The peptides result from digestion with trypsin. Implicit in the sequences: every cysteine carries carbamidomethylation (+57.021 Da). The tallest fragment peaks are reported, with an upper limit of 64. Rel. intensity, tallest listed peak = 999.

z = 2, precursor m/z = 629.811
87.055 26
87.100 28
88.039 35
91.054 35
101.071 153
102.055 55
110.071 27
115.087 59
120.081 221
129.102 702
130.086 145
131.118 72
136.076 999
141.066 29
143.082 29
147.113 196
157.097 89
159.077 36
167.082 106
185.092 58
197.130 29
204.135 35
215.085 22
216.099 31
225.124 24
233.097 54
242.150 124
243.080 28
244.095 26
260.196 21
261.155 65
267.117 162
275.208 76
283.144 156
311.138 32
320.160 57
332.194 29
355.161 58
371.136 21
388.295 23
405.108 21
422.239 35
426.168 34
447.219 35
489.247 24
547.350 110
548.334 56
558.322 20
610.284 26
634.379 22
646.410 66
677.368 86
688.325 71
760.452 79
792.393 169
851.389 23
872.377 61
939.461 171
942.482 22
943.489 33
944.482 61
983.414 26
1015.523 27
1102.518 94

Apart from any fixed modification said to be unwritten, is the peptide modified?
No, nothing to report.

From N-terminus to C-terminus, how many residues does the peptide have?
Residue count: 10.

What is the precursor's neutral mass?
Using (m/z − 1.00728) × 2, the mass is 1257.607 Da.

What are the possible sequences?
GVYFDECLKK
Match probability: 0.99

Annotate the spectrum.
Imm-D	88.039
Imm-E	102.055
Imm-F	120.081
a2	129.102
y1-NH3	130.086
Imm-Y	136.076
y1	147.113
b2	157.097
y2	275.208
int YF-CO	283.144
int YF	311.138
b3	320.160
y3	388.295
int DEC	405.108
int YFD	426.168
y5	677.368
y6	792.393
y7	939.461
y8	1102.518

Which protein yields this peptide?
Cysteine desulfurase IscS (iscS, O25008, Helicobacter pylori), residues 83 to 92.